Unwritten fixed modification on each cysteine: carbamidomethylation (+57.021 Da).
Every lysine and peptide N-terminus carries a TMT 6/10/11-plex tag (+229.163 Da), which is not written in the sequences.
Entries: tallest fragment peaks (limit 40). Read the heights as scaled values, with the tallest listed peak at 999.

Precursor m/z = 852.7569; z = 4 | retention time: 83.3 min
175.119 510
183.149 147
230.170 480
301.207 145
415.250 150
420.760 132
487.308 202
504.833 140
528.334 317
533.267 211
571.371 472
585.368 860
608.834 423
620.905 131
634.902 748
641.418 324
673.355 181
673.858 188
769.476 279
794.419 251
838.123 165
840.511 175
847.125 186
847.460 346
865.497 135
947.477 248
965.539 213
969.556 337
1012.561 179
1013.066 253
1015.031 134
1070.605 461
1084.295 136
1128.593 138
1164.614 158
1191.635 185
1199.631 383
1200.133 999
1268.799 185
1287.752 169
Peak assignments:
- 1287.752: y9
- 865.497: y13++
- 965.539: y15++ +AE
- 1070.605: y17++ +PL
- 487.308: b5++
- 585.368: b7++ +PV
- 1268.799: b8 +V
- 634.902: b8++
- 1013.066: y16-H2O++
- 230.170: cleaved tag
Match: GLKESPVVPLAESELLAEILEEARK
Chance of being right: 0.90
Chemical formula: C145[13C]12H266N33[15N]3O46; Monoisotopic mass: 3406.9896 Da; Share of listed intensity explained: 32%; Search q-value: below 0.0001; Order not shown by the fragments: G1-S5, P6-V7, P9-L10, A11-E12, S13-L16, A17-K25

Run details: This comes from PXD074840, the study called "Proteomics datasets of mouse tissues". The sample was obtained from Mus musculus. Conditions of this sample: strain: C57BL/6N; sex: male and female mixed in TMT set. Proteolysis was carried out with trypsin. Tandem mass spectra were obtained on Orbitrap Exploris 240 by means of HCD fragmentation.